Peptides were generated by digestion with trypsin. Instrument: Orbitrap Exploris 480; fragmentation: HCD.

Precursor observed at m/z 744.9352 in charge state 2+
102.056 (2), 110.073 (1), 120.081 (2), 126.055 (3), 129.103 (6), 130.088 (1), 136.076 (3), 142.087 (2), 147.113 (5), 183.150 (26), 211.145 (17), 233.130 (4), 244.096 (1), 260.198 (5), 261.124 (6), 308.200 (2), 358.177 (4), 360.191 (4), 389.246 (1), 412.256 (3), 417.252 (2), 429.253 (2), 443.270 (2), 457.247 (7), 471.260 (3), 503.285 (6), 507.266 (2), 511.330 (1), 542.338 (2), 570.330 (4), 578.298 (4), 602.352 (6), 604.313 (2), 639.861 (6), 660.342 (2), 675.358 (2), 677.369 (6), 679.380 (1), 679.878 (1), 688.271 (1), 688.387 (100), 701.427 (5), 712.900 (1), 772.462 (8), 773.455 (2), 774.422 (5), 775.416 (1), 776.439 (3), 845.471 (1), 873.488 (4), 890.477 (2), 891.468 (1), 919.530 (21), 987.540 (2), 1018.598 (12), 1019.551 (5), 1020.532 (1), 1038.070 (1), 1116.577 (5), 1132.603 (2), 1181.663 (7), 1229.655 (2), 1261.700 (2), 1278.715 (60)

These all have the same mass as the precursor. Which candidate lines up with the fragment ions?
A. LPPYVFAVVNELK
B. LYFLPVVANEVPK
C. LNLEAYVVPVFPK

LPPYVFAVVNELK (A). Matched b and y ions by option: 17 for A, 2 for B and 3 for C.

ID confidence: secure, 99%
Assigned peaks: 147.113 -> y1, 260.198 -> y2, 503.285 -> y4, 602.352 -> y5, 701.427 -> y6, 772.462 -> y7, 919.530 -> y8, 1018.598 -> y9, 1181.663 -> y10, 1278.715 -> y11, 639.861 -> y11²⁺, 688.387 -> y12²⁺, 211.145 -> b2, 308.200 -> b3, 471.260 -> b4, 570.330 -> b5, 1229.655 -> b11, 129.103 -> y1-H2O, 130.088 -> y1-NH3, 1261.700 -> y11-NH3, 679.380 -> y12-H2O²⁺, 679.878 -> y12-NH3²⁺, 183.150 -> a2, 443.270 -> a4, 542.338 -> a5, 233.130 -> int PY-CO, 244.096 -> int NE, 261.124 -> int PY, 358.177 -> int PPY, 360.191 -> int PYV, 417.252 -> int VFAV, 457.247 -> int PPYV, 507.266 -> int PYVF, 578.298 -> int PYVFA, 604.313 -> int PPYVF, 677.369 -> int PYVFAV, 102.056 -> imm. E, 120.081 -> imm. F, 136.076 -> imm. Y